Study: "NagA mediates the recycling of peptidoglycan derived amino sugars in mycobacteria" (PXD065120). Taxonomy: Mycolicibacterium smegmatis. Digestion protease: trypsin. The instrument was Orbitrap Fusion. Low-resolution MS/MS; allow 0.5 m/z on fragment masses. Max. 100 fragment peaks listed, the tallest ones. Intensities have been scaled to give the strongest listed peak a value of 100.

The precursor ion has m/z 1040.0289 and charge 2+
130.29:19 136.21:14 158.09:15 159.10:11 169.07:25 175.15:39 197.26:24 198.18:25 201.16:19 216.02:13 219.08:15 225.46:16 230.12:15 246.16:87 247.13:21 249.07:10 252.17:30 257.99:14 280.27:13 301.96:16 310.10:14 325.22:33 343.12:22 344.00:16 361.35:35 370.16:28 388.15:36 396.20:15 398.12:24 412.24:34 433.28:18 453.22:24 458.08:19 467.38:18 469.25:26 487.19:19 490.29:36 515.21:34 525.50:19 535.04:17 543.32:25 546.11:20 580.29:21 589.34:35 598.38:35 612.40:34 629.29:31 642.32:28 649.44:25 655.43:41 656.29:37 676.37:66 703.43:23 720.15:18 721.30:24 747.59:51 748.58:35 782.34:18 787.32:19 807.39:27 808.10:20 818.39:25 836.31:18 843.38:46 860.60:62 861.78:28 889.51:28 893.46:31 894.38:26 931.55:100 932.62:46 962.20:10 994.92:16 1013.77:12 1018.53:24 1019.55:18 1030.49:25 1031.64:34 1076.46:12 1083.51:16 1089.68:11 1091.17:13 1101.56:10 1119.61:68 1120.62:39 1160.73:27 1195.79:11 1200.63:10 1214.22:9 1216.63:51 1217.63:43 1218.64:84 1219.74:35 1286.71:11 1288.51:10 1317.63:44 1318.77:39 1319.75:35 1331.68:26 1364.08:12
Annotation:
1218.64 y12
1119.61 y11
843.38 b8-H2O
655.43 y7
1120.62 y11 M+1
175.15 y1
388.15 y4
1219.74 y12 M+1
598.38 y6
325.22 b3-H2O
370.16 y4-H2O
889.51 y9
1331.68 y13
818.39 y8
453.22 b5-H2O
1018.53 y10
343.12 b3
580.29 y6-H2O
201.16 a2
1019.55 y10 M+1
396.20 b4-H2O
158.09 y1-NH3
136.21 immonium Y
1200.63 y12-H2O
1101.56 y11-H2O
Interpretation: EVNAGYNIVTEAYGPLGVGR (prob. 0.99)
Modified residues: none | Theoretical neutral mass: 2078.0433 Da | Matched intensity: 28% | Cleavages seen: 11 of 19 | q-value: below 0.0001 | Protein: Aldo-keto reductase MSMEG_2407/MSMEI_2346 (MSMEG_2407, A0QV09) | Location: 183-202 | Neutral mass: 2078.043 Da | Residues the ladder does not order: E1-N3, A4-N7, P15-L16, G17-G19